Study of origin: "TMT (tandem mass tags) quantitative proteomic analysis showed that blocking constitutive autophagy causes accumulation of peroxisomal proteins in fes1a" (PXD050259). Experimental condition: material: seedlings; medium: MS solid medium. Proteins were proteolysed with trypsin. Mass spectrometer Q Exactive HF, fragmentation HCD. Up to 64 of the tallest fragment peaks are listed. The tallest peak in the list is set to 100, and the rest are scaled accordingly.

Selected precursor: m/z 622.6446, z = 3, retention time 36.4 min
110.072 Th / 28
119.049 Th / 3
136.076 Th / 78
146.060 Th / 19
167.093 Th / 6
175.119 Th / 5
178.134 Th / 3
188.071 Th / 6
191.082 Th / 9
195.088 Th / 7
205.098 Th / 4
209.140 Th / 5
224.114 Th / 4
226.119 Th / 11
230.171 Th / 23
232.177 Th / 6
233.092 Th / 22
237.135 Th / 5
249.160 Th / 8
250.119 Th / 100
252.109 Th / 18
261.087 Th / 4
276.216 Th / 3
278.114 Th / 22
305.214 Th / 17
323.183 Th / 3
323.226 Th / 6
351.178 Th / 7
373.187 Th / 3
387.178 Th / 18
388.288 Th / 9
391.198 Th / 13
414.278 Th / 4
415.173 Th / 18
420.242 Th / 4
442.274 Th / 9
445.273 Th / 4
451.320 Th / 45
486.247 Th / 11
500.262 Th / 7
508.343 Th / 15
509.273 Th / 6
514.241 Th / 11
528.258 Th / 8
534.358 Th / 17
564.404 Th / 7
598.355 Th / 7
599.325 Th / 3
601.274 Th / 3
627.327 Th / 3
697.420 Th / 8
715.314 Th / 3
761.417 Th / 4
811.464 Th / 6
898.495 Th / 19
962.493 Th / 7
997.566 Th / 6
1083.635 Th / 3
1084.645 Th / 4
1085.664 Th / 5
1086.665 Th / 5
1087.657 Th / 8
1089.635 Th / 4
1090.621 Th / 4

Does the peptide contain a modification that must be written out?
Yes, report oxidation on M12 and a TMTpro tag on K13.

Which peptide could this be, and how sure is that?
* NYIYGGHVSNYM(ox)K(tmtpro)	99%

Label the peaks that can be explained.
- y1 +K(tmtpro), 451.320
- y2 +M(ox), 598.355
- y3 +Y, 761.417
- y5 +SN, 962.493
- b2 +NY, 278.114
- b3 +I, 391.198
- y2-CH4SO, 534.358
- y3-CH4SO, 697.420
- y4-CH4SO, 811.464
- y5-CH4SO, 898.495
- y6-CH4SO, 997.566
- b2-NH3, 261.087
- b3-H2O, 373.187
- a2, 250.119
- internal GH-CO, 167.093
- internal GH, 195.088
- internal HV-CO, 209.140
- internal HV, 237.135
- internal GGH, 252.109
- internal GGHV, 351.178
- internal YGGH, 415.173
- immonium H, 110.072
- immonium Y, 136.076
- whole tag, 305.214